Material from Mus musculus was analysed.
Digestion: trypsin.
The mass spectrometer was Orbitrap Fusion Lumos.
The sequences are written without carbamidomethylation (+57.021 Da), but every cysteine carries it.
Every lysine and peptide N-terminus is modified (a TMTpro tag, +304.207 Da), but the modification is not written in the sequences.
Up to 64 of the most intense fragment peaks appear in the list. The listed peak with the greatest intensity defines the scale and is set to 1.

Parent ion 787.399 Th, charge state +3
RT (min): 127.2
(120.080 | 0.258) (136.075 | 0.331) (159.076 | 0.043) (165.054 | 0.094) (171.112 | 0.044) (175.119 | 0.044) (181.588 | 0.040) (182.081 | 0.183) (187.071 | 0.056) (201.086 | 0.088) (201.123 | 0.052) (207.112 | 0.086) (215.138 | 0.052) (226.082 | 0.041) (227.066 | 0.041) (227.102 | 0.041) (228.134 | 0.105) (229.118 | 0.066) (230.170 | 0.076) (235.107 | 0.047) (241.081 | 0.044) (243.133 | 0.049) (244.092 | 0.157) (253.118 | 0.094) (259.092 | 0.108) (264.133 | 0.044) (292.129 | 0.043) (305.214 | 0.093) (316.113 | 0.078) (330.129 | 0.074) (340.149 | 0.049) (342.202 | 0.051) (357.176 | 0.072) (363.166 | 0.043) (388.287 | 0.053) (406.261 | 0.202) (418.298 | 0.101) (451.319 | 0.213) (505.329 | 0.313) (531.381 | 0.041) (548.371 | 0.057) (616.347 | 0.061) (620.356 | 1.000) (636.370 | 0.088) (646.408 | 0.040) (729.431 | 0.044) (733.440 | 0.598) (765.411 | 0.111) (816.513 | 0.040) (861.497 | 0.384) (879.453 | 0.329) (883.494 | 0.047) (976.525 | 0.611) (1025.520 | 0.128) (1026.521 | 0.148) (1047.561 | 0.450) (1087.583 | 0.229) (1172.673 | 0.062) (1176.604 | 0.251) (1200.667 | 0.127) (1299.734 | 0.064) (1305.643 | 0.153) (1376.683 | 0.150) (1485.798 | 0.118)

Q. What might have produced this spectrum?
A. {"TVDLQDAEEAVELVQYAY": 0.99}

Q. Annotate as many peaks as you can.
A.
b3: 620.36
b6: 976.53
b4: 733.44
b7: 1047.56
b5: 861.50
immonium Y: 136.08
b2: 505.33
b8: 1176.60
b1: 406.26
y1: 182.08
internal QD: 244.09
b9: 1305.64
b10: 1376.68
internal EE: 259.09
internal VQ: 228.13
y2: 253.12
tag ion: 305.21
internal AE: 201.09
internal DAE: 316.11
internal AEE: 330.13
internal DLQ: 357.18
internal DL: 229.12
internal DA: 187.07
internal DL-CO: 201.12
internal EL-CO: 215.14
internal VEL: 342.20
internal EL: 243.13
y2-H2O: 235.11
internal EE-H2O: 241.08
internal QY-CO: 264.13
internal AV: 171.11
internal QY: 292.13
internal DA-CO: 159.08
internal QYA: 363.17

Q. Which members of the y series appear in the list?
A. y1 and y2.

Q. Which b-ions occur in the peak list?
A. b1, b2, b3, b4, b5, b6, b7, b8, b9 and b10.

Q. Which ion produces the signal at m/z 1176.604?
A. That peak, m/z 1176.604, is b8: the first 8 residues (TVDLQDAE), charge 1+.

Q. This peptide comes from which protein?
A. DNA replication licensing factor MCM3 (Mcm3, P25206), residues 636 to 653.